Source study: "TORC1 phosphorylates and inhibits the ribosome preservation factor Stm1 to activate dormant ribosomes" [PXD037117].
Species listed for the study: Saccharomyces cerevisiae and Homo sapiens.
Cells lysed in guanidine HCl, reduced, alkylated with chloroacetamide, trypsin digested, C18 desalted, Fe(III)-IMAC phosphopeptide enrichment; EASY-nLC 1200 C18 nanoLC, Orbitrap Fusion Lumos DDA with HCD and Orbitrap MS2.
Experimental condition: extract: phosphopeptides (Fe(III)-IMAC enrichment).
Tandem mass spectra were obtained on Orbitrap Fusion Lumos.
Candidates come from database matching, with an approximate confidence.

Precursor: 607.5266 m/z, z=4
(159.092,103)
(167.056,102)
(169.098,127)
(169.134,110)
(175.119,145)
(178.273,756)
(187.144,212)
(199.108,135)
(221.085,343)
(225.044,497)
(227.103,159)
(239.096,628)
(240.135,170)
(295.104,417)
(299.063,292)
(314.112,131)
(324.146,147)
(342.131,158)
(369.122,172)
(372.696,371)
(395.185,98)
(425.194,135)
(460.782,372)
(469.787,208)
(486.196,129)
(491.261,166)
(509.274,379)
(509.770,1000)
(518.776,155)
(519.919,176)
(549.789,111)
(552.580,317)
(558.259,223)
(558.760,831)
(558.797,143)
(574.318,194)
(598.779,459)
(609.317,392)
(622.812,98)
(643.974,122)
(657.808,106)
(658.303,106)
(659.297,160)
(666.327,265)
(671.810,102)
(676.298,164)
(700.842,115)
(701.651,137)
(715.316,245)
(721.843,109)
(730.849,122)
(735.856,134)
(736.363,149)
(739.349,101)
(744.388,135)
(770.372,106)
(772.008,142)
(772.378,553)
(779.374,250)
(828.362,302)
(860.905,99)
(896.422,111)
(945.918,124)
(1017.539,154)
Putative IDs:
  LTWHAYPEDAENKEKET[Phospho]AKS - 0.60
  LTWHAYPEDAENKEKETAKS[Phospho] - 0.30
The site of the modification is ambiguous.
Annotation (first sequence):
(159.092,103) (immonium W)
(167.056,102) (unknown)
(169.098,127) (unknown)
(169.134,110) (unknown)
(175.119,145) (unknown)
(178.273,756) (unknown)
(187.144,212) (a2)
(199.108,135) (unknown)
(221.085,343) (unknown)
(225.044,497) (unknown)
(227.103,159) (unknown)
(239.096,628) (unknown)
(240.135,170) (unknown)
(295.104,417) (unknown)
(299.063,292) (unknown)
(314.112,131) (unknown)
(324.146,147) (unknown)
(342.131,158) (PED internal)
(369.122,172) (unknown)
(372.696,371) (unknown)
(395.185,98) (WHA internal)
(425.194,135) (TWH internal)
(460.782,372) (unknown)
(469.787,208) (unknown)
(486.196,129) (y4)
(491.261,166) (unknown)
(509.274,379) (unknown)
(509.770,1000) (unknown)
(518.776,155) (unknown)
(519.919,176) (unknown)
(549.789,111) (unknown)
(552.580,317) (y14+++)
(558.259,223) (unknown)
(558.760,831) (unknown)
(558.797,143) (unknown)
(574.318,194) (unknown)
(598.779,459) (unknown)
(609.317,392) (b5)
(622.812,98) (unknown)
(643.974,122) (unknown)
(657.808,106) (y11++)
(658.303,106) (y11++ iso1)
(659.297,160) (unknown)
(666.327,265) (y12-H3PO4++)
(671.810,102) (unknown)
(676.298,164) (y17+++)
(700.842,115) (unknown)
(701.651,137) (unknown)
(715.316,245) (y12++)
(721.843,109) (unknown)
(730.849,122) (y13-H3PO4++)
(735.856,134) (unknown)
(736.363,149) (unknown)
(739.349,101) (unknown)
(744.388,135) (a6)
(770.372,106) (unknown)
(772.008,142) (y19+++)
(772.378,553) (b6)
(779.374,250) (y14-H3PO4++)
(828.362,302) (y14++)
(860.905,99) (y15-H3PO4++)
(896.422,111) (y16-H3PO4++)
(945.918,124) (unknown)
(1017.539,154) (unknown)